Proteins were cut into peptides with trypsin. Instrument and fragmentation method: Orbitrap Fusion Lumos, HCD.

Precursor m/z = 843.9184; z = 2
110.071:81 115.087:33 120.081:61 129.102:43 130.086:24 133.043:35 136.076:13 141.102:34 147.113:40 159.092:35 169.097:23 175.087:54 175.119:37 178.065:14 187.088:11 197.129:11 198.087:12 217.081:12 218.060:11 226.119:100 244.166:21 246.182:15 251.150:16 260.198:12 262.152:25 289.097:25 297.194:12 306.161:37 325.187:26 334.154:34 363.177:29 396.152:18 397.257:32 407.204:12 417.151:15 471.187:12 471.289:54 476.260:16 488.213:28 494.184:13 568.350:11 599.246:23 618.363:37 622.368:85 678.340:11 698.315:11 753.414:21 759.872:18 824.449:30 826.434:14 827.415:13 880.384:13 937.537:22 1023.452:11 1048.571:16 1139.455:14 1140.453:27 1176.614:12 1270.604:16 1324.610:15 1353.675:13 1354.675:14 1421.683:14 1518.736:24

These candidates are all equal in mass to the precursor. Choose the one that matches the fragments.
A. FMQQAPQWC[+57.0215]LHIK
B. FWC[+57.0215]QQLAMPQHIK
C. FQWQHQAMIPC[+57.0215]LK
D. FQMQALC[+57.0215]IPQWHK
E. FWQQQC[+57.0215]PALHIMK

Which one? B, FWC[+57.0215]QQLAMPQHIK.

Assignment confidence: confident
Peak labels: 110.071: imm(H) | 120.081: imm(F) | 129.102: y1-H2O+ | 130.086: y1-NH3+ | 133.043: imm(C(cam)) | 147.113: y1+ | 159.092: imm(W) | 260.198: y2+ | 306.161: a2+ | 334.154: b2+ | 363.177: internal PQH | 397.257: y3+ | 476.260: internal PQHI | 494.184: b3+ | 622.368: y5+ | 753.414: y6+ | 824.449: y7+ | 937.537: y8+ | 1048.571: y9-NH3+ | 1176.614: y10-NH3+ | 1353.675: y11+ | 1354.675: y11+ isotope